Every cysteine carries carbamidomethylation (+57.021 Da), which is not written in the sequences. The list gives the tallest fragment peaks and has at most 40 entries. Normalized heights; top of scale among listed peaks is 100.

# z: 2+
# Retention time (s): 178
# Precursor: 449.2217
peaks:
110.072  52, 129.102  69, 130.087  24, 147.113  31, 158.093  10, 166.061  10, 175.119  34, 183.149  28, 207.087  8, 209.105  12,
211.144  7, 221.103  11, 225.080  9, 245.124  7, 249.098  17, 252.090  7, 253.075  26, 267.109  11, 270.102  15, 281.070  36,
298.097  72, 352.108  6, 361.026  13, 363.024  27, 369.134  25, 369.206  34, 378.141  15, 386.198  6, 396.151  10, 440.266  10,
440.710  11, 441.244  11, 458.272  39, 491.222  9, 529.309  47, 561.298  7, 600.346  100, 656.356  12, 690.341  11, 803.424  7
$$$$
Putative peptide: CHAAPVSR
Conf.: confident, 99%
Runners-up: none
Mods: only the fixed ones
Chemical formula: C36H60N14O11S
Calculated mass: 896.4287 Da
Share of listed intensity explained: 53%
Cleavages seen: 5 of 7
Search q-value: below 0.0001
Precursor neutral mass: 896.429 Da
Fragment matches: y1 175.12, y4 458.27, y5 529.31, y6 600.35, y7(2+) 369.21, b2 298.10, b3 369.13, y1-NH3 158.09, y2-NH3 245.12, y4-H2O 440.27, y4-NH3 441.24, a2 270.10, prec-NH3(2+) 440.71, int HA 209.11, imm H 110.07

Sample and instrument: This sample is of Chlamydomonas reinhardtii origin. Sample conditions: strain: 21gr (CC-1690, mt+); genotype: wild type; material: cilia. Digestion enzyme: trypsin. How were the spectra acquired? On Q Exactive HF, using HCD.